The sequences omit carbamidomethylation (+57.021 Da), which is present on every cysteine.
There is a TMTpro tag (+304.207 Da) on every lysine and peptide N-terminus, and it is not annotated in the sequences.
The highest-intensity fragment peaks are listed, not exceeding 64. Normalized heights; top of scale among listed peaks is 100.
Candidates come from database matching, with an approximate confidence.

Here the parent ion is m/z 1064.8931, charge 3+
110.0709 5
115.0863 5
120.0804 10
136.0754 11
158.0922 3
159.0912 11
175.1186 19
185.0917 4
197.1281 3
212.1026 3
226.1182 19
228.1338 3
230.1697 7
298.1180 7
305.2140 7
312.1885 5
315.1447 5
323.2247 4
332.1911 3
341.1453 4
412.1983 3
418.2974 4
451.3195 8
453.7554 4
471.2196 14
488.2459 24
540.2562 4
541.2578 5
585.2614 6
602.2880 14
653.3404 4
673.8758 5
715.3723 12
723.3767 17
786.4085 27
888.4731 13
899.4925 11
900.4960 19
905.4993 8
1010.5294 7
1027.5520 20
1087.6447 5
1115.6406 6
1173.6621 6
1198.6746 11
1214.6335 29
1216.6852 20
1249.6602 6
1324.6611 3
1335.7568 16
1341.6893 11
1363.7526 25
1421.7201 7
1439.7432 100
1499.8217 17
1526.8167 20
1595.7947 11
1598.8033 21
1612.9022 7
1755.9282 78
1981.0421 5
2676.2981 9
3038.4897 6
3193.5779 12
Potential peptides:
  SDRIEPLTFYLDPQWQLALNPSER, 0.99
Explained intensity: 50% | Source protein: Ectonucleotide pyrophosphatase/phosphodiesterase family member 1 (Enpp1, P06802) | Location: 486-509 | Organism: Mus musculus | Precursor neutral mass: 3191.657 Da
Peak identities:
  786.41 y7+
  1363.75 b9+
  488.25 y4+
  1027.55 y9+
  1216.69 b8+
  1526.82 b10+
  175.12 y1+
  226.12 internal PQ
  1335.76 a9+
  471.22 y4-NH3+
  602.29 y5+
  888.47 b5-NH3+
  715.37 y6+
  1341.69 y11+
  136.08 imm(Y)
  159.09 imm(W)
  1198.67 b8-H2O+
  899.49 y8+
  120.08 imm(F)
  905.50 b5+
  305.21 intact tag
  1421.72 y12-NH3+
  1010.53 y9-NH3+
  1115.64 b7+
  585.26 y5-NH3+
  315.14 internal QW
  1087.64 a7+
  653.34 internal PQWQL
  341.15 internal DPQ
  185.09 internal PS
  540.26 internal PQWQ
  158.09 y1-NH3+
  332.19 b3++
  212.10 internal NP
  1324.66 y11-NH3+
  412.20 internal PQW
  228.13 internal LN

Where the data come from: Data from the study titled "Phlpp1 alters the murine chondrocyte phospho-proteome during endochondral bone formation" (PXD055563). The biological source of the sample is Mus musculus. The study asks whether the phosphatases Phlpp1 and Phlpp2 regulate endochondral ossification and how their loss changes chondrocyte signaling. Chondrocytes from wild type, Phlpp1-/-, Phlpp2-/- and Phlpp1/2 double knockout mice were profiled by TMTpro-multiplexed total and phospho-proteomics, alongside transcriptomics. Sample details: material: chondrocytes; extract: total protein (unenriched); fraction: 08. Cleaved with trypsin. For these measurements the instrument was Orbitrap Fusion Lumos.